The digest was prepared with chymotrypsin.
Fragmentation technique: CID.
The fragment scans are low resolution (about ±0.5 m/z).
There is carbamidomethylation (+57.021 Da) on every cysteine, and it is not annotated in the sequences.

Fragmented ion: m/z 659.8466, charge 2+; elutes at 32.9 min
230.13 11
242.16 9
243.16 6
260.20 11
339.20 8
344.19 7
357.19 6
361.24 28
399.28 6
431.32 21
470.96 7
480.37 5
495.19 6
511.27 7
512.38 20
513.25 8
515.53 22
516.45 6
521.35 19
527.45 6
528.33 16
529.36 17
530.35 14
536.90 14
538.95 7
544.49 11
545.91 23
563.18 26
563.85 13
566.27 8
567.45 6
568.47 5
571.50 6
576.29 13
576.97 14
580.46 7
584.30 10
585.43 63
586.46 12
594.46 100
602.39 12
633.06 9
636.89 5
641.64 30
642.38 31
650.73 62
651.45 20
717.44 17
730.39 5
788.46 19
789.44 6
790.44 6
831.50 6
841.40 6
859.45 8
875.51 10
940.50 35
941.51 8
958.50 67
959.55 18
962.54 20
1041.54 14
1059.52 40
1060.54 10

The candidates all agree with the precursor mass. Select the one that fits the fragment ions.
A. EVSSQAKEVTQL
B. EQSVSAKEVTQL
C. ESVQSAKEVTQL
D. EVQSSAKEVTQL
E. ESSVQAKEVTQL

Choice D (EVQSSAKEVTQL). Matched b and y ions per candidate: 12 for A, 12 for B, 12 for C, 15 for D and 11 for E.

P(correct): 0.99
Annotated peaks: 242.16 -> y(2)-H2O+ | 260.20 -> y(2)+ | 339.20 -> b(3)-H2O+ | 344.19 -> y(3)-NH3+ | 357.19 -> b(3)+ | 361.24 -> y(3)+ | 545.91 -> y(10)++ | 584.30 -> b(6)-H2O+ | 594.46 -> b(11)++ | 602.39 -> b(6)+ | 650.73 -> precursor-H2O++ | 717.44 -> y(6)+ | 730.39 -> b(7)+ | 788.46 -> y(7)+ | 789.44 -> y(7)+ iso1 | 831.50 -> a(8)+ | 841.40 -> b(8)-H2O+ | 859.45 -> b(8)+ | 875.51 -> y(8)+ | 940.50 -> b(9)-H2O+ | 958.50 -> b(9)+ | 959.55 -> b(9)+ iso1 | 962.54 -> y(9)+ | 1041.54 -> b(10)-H2O+ | 1059.52 -> b(10)+ | 1060.54 -> b(10)+ iso1